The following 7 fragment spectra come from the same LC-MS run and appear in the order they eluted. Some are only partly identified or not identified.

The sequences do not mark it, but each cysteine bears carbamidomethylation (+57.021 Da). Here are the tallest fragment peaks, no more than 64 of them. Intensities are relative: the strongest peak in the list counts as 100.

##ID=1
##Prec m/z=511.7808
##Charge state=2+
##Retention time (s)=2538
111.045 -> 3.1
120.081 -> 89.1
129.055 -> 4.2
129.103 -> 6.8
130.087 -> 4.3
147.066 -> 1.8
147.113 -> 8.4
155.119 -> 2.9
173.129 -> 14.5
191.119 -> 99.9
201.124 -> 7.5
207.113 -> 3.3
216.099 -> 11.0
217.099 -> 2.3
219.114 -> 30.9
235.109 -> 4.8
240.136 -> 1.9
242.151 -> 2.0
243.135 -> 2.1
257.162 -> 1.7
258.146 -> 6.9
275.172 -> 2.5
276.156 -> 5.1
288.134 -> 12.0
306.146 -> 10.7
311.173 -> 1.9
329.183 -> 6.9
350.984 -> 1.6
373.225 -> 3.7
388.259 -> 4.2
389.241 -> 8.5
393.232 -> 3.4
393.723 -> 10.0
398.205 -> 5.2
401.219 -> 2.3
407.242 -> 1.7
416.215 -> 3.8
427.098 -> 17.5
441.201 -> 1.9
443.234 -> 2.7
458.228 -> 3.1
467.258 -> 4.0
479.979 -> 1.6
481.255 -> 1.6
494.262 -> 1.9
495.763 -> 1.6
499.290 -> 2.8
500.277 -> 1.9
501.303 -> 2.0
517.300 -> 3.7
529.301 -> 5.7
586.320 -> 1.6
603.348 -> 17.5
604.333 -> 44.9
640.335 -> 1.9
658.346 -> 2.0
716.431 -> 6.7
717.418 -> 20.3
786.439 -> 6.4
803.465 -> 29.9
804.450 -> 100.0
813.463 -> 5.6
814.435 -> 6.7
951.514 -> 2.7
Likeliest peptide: AFSISQ[+0.9840]LQK, probability 0.50; else AFSISQLQ[+0.9840]K, probability 0.50
The fragments leave the site open.
Protein: Cytochrome P450 7B1 (CYP7B1, O75881)
Matched peaks for the leading candidate:
120.08	F immonium
129.10	y1-H2O
130.09	y1-NH3
147.11	y1
173.13	internal SI-CO
191.12	a2
201.12	internal SI
207.11	internal FS-CO
217.10	internal FS-H2O
219.11	b2
235.11	internal FS
242.15	internal LQ
243.14	internal Q[+0.9840]L
257.16	y2-H2O
258.15	y2-NH3
275.17	y2
288.13	b3-H2O
306.15	b3
388.26	y3
393.72	y7-H2O^2
401.22	b4-H2O
458.23	internal SQ[+0.9840]LQ
467.26	y8-H2O^2
499.29	y4-H2O
500.28	y4-NH3
517.30	y4
586.32	y5-H2O
604.33	y5
717.42	y6
786.44	y7-H2O
804.45	y7
951.51	y8

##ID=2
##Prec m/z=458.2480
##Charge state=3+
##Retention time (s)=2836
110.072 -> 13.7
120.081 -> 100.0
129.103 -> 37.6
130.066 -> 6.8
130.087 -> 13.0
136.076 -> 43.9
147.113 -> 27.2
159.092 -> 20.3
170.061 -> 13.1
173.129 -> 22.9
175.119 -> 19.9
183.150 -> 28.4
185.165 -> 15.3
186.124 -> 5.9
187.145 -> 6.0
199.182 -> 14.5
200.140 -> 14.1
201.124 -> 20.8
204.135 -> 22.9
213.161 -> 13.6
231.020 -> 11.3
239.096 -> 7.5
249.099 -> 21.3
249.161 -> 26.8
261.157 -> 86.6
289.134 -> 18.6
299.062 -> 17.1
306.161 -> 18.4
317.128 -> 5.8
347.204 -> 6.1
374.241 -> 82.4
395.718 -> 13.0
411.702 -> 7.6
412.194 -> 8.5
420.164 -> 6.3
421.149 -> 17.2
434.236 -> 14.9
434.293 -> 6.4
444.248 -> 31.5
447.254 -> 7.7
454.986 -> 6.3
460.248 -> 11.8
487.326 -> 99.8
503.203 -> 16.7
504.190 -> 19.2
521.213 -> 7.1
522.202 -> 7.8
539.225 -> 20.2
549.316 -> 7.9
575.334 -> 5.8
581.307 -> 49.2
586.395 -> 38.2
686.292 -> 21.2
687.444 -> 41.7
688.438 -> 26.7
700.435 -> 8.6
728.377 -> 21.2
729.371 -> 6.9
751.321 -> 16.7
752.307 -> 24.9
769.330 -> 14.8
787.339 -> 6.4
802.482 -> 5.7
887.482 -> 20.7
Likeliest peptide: QHGDTFTVLLGGK, probability 0.99
Mods: none
Molecular formula: C61H97N17O19
Calculated monoisotopic mass: 1371.7147 Da
Cleavages seen: 8 of 12
Protein: Cytochrome P450 7B1 (CYP7B1, O75881)
Matched peaks:
110.07	H immonium
120.08	F immonium
129.10	y1-H2O
130.09	y1-NH3
147.11	y1
173.13	internal TV-CO
185.17	internal VL-CO
186.12	y2-H2O
201.12	internal TV
204.14	y2
213.16	internal VL
249.10	b2-NH3
261.16	y3
374.24	y4
420.16	b4-H2O
421.15	b4-NH3
487.33	y5
521.21	b5-H2O
522.20	b5-NH3
539.23	b5
586.40	y6
686.29	b6
687.44	y7
769.33	b7-H2O
787.34	b7

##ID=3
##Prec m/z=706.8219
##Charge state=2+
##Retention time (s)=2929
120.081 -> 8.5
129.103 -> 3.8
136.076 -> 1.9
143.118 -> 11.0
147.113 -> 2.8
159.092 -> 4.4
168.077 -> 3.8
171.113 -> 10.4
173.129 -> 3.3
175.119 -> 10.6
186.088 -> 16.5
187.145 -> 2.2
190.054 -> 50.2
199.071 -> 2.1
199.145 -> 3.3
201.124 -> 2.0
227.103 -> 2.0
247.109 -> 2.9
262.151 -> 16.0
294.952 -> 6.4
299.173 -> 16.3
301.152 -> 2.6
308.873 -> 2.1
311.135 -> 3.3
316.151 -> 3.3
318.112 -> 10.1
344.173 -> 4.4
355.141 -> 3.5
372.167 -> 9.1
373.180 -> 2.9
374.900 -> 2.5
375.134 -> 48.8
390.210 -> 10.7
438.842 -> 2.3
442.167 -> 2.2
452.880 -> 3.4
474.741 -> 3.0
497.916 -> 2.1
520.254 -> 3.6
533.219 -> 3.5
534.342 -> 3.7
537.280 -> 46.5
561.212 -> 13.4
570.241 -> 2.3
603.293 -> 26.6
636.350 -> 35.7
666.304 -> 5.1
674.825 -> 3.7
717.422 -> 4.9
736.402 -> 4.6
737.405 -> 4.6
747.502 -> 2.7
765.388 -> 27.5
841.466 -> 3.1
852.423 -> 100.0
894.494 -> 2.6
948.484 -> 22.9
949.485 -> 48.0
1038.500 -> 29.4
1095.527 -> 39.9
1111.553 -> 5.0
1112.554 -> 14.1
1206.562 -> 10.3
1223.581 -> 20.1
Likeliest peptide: [+42.0106]-M[+15.9949]QGWSEVFQSR, probability 0.99
Mods: acetylation on the N-terminus and oxidation on M1
Molecular formula: C61H89N17O20S
Calculated monoisotopic mass: 1411.6191 Da
Cleavages seen: 10 of 10
Protein: Cytochrome P450 7B1 (CYP7B1, O75881)
Matched peaks:
120.08	F immonium
159.09	W immonium
175.12	y1
186.09	internal QG
190.05	b1
262.15	y2
311.14	b3-CH4SO
316.15	internal SEV
318.11	b2
372.17	internal QGW
373.18	y3-NH3
375.13	b3
390.21	y3
520.25	y4-NH3
533.22	a4
537.28	y4
561.21	b4
603.29	y10-H2O^2
636.35	y5
765.39	y6
852.42	y7
1038.50	y8
1095.53	y9
1206.56	y10-NH3
1223.58	y10
Another precursor seems to contribute: GIQYPDSDVLFR (2+, m/z 705.36): b2 171.11, b3 299.17, y4 534.34, y6 736.40, y8 948.48

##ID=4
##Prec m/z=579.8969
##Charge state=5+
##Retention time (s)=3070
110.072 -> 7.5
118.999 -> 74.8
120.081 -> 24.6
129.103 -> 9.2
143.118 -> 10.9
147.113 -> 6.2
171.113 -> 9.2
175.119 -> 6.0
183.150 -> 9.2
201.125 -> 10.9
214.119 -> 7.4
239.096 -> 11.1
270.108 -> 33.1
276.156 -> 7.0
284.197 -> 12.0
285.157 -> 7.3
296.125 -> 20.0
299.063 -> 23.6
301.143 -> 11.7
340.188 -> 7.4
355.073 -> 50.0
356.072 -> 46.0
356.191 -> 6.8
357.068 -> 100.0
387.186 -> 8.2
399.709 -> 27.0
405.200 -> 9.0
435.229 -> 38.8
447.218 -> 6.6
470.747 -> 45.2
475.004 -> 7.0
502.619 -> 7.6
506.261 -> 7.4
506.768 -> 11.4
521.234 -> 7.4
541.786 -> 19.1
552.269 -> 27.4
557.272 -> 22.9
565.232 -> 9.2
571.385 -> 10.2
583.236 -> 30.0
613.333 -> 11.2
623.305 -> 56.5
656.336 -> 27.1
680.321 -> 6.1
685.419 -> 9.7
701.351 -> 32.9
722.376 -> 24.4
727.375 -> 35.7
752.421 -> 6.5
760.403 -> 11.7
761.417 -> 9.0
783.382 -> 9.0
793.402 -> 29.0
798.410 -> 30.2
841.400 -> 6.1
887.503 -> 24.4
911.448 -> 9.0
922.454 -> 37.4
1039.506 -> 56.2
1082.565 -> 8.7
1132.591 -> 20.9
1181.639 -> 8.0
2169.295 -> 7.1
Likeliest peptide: EREAAVAAAAAAVPSEPGDPLEAVAFEEK, probability 0.99
Mods: none
Molecular formula: C126H199N33O45
Calculated monoisotopic mass: 2894.4298 Da
Cleavages seen: 19 of 28
Protein: Tyrosine 3-monooxygenase (TH, P07101)
Matched peaks:
120.08	F immonium
129.10	y1-H2O
143.12	internal AV-CO
147.11	y1
171.11	internal AV
214.12	internal AAA
270.11	internal PGD
276.16	y2
285.16	internal AAAA
340.19	internal PLE
387.19	y3-H2O
399.71	b8^2
405.20	y3
435.23	b9^2
470.75	b10^2
506.26	b11^2
541.79	b12^2
552.27	y4
557.27	b5
583.24	internal PSEPGD
623.31	y5
656.34	b6
701.35	y13^2
722.38	y6
727.38	b7
793.40	y7
798.41	b8
922.45	y8
1082.57	b12
1132.59	y10
1181.64	b13

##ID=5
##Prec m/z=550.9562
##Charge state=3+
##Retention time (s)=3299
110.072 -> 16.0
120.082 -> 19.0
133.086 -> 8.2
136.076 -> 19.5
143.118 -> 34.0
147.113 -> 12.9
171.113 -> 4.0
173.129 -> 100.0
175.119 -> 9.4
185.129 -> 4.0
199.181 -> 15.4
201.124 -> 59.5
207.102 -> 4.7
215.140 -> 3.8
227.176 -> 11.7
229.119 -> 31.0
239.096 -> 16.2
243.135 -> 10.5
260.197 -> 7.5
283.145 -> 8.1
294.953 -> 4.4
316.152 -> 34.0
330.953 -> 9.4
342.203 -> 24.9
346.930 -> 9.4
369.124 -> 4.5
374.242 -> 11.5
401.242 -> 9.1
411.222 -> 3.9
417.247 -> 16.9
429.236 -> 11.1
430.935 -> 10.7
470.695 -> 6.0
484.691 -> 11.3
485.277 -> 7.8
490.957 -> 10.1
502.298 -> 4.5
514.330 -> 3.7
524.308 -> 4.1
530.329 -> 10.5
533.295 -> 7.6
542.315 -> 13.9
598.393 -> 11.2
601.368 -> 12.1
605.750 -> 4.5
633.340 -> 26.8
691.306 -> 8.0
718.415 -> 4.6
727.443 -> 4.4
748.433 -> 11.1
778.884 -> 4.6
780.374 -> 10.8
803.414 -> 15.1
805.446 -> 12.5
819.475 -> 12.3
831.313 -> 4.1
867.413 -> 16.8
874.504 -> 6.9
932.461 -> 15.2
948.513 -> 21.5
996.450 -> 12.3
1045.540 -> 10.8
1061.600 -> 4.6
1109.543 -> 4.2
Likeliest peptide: SLDILLESM[+15.9949]MQNLK, probability 0.95
Mods: oxidation on M9
Molecular formula: C70H123N17O24S2
Calculated monoisotopic mass: 1649.8368 Da
Cleavages seen: 12 of 13
Protein: Cytochrome P450 7B1 (CYP7B1, O75881)
Matched peaks:
147.11	y1
173.13	a2
199.18	internal IL-CO
201.12	b2
215.14	internal LE-CO
227.18	internal IL
229.12	internal LD
243.14	internal LE
260.20	y2
316.15	b3
342.20	internal LDI
374.24	y3
401.24	a4
411.22	b4-H2O
429.24	b4
485.28	y4-NH3
502.30	y4
524.31	b5-H2O
542.32	b5
633.34	y5
780.37	y6
803.41	y7-CH4SO
867.41	y7
996.45	y8
1045.54	y9-CH4SO
1109.54	y9

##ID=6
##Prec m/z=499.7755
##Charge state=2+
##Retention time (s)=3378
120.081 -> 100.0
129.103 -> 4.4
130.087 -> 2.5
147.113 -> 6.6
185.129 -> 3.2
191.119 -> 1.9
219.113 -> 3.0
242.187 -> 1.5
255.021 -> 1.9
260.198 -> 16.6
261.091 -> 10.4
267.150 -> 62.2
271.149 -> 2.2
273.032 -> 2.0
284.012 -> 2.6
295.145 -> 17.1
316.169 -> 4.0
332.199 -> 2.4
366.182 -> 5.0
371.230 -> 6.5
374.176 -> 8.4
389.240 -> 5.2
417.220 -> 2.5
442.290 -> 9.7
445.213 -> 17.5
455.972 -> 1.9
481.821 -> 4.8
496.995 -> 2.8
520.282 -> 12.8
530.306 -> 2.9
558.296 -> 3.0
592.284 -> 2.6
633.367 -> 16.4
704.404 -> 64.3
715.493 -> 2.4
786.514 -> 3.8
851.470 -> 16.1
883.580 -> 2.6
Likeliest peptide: FFALMEIK, probability 0.99
Mods: none
Molecular formula: C49H75N9O11S
Calculated monoisotopic mass: 997.5307 Da
Cleavages seen: 7 of 7
Protein: Cytochrome P450 7B1 (CYP7B1, O75881)
Matched peaks:
120.08	F immonium
129.10	y1-H2O
130.09	y1-NH3
147.11	y1
185.13	internal AL
191.12	internal FA-CO
219.11	internal FA
242.19	y2-H2O
260.20	y2
261.09	internal ME
267.15	a2
295.15	b2
316.17	internal ALM
332.20	internal FAL
366.18	b3
371.23	y3-H2O
374.18	internal LME
389.24	y3
445.21	internal ALME
520.28	y4
633.37	y5
704.40	y6
851.47	y7

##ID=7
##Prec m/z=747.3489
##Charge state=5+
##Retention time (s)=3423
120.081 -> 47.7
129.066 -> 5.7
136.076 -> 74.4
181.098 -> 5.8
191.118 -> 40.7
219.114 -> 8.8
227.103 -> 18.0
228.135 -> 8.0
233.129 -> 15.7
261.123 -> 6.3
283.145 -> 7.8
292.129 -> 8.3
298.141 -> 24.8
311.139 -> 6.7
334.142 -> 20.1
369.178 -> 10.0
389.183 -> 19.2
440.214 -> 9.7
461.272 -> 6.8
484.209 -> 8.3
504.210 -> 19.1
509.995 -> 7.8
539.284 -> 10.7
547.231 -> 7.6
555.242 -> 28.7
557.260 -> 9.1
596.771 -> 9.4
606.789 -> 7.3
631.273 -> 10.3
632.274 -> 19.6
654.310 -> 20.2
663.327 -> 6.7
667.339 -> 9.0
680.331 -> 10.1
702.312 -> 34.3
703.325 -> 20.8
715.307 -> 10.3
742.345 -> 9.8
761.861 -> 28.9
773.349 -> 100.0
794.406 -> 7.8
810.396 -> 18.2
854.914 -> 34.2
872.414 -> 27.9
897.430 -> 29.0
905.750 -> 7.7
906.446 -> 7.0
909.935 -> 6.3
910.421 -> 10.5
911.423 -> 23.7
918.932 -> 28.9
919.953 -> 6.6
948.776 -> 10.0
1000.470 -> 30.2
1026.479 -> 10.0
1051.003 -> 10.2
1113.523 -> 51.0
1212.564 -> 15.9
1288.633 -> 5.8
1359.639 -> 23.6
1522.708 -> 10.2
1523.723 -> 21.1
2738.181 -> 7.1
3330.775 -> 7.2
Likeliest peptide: AFDPEAAAVQPYQDQTYQSVYFVSESFSDAKDK picked at isotope +1, probability 0.35; else AFDPEAAAVQ[+0.9840]PYQDQTYQSVYFVSESFSDAKDK, probability 0.25; else AFDPEAAAVQPYQ[+0.9840]DQTYQSVYFVSESFSDAKDK, probability 0.15; else AFDPEAAAVQPYQDQ[+0.9840]TYQSVYFVSESFSDAKDK, probability 0.15
Protein: Tyrosine 3-monooxygenase (TH, P07101)
Matched peaks for the leading candidate:
120.08	F immonium
136.08	Y immonium
191.12	a2
219.11	b2
227.10	internal PE
228.14	internal VQ
233.13	internal PY-CO
261.12	internal PY
283.15	internal YF-CO
292.13	internal YQ
298.14	internal PEA
311.14	internal YF
334.14	b3
369.18	internal PEAA
389.18	internal QPY
440.21	y8-H2O^2
461.27	y4
504.21	internal PYQD
539.28	internal PEAAAV
557.26	y10^2
606.79	y11^2
631.27	b6
632.27	b6+i
663.33	y6
680.33	y12^2
702.31	b7
761.86	y13^2
773.35	b8
810.40	y7
854.91	y15^2
872.41	b9
897.43	y8
909.94	y16-H2O^2
910.42	y16-NH3^2
911.42	y23^3
918.93	y16^2
1000.47	b10
1026.48	y9
1051.00	y18^2
1113.52	y10
1212.56	y11
1359.64	y12
1522.71	y13
1523.72	y13+i

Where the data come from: The biological source of the sample is Homo sapiens. Digestion: trypsin. Fragmentation technique: HCD.